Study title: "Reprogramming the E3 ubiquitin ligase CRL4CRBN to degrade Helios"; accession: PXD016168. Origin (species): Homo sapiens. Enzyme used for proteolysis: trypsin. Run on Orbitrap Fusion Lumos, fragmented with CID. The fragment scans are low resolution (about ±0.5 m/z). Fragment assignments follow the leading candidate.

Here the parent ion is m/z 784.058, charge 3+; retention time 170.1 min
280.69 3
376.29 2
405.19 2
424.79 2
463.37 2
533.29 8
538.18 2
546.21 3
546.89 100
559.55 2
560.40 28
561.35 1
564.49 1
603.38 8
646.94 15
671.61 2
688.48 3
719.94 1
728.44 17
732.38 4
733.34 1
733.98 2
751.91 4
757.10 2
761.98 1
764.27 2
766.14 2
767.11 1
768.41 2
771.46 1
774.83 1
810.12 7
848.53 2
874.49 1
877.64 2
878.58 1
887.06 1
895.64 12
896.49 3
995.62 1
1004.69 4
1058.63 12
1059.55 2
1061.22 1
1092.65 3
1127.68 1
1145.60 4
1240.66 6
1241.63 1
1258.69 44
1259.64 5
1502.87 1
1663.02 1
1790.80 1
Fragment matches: 280.69: y3(2+) | 376.29: y1 | 424.79: y5(2+) | 463.37: y2 | 546.89: y7(2+) | 560.40: y3 | 561.35: y3 iso1 | 603.38: b5 or y8(2+) | 646.94: y9(2+) | 671.61: y4-NH3 | 688.48: y4 | 728.44: y10(2+) | 732.38: b6 | 733.34: b6 iso1 | 751.91: b12(2+) | 810.12: y11(2+) | 848.53: y5 | 895.64: b7 | 896.49: b7 iso1 | 995.62: y6 | 1004.69: y14(2+) | 1058.63: b8 | 1059.55: b8 iso1 | 1092.65: y7 | 1145.60: b9 | 1240.66: b10-H2O | 1258.69: b10 | 1259.64: b10 iso1 | 1502.87: b12
Top candidate: TQLPYEYYSLPFC[Carbamidomethyl]QPSK[TMT6plex]
Est. probability: 99%
Other contenders: none
Chemical formula: C107[13C]4H161N22[15N]O31S; Theoretical neutral mass: 2349.1554 Da; Cleavages seen: 12 of 16; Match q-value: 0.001; Protein's organism: Homo sapiens; Residues the ladder does not order: T1-L3, P4-E6